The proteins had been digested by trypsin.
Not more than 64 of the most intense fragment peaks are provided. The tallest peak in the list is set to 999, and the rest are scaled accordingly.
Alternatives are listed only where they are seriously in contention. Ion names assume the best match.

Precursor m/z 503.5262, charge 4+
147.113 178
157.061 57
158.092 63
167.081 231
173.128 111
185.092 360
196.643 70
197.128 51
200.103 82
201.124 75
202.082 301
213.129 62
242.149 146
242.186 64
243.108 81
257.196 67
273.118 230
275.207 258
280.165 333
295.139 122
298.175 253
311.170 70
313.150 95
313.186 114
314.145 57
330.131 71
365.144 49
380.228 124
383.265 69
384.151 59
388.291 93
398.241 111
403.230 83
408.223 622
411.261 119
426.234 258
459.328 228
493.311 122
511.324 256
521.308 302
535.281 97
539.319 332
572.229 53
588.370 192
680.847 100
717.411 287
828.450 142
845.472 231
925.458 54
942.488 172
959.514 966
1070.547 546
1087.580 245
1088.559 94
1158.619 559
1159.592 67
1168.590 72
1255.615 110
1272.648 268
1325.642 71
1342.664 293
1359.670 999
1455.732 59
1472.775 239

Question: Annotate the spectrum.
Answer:
y_1	147.11
y_2	275.21
y_3	388.29
y_4	459.33
y_5	588.37
y_6	717.41
y_7	845.47
y_8	959.51
y_9	1087.58
y_10	1158.62
y_11	1272.65
y_13	1472.78
b_3	242.15
b_5	426.23
b_6	539.32
y_2-H2O	257.20
y_7-NH3	828.45
y_8-NH3	942.49
y_9-NH3	1070.55
y_9-H2O(2+)	535.28
y_11-NH3	1255.62
y_12-NH3	1342.66
y_13-NH3	1455.73
b_5-H2O	408.22
b_6-H2O	521.31
a_5	398.24
a_6	511.32
int(PS-H2O)	167.08
int(SI-CO)	173.13
int(PS)	185.09
int(AQ)	200.10
int(SI)	201.12
int(SN)	202.08
int(LK)	242.19
int(QN)	243.11
int(SNA)	273.12
int(IPS-H2O)	280.17
int(IPS)	298.18
int(NAQ)	314.15
int(EEA)	330.13
int(IPSI)	411.26

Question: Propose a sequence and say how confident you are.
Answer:
* AGIPSIISNAQNQEEALKK	confident

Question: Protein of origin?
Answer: Uncharacterized protein (SMACR_05767, A0A8S8ZRZ6), residues 76 to 94.

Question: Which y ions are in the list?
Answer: y1, y2, y3, y4, y5, y6, y7, y8, y9, y10, y11 and y13.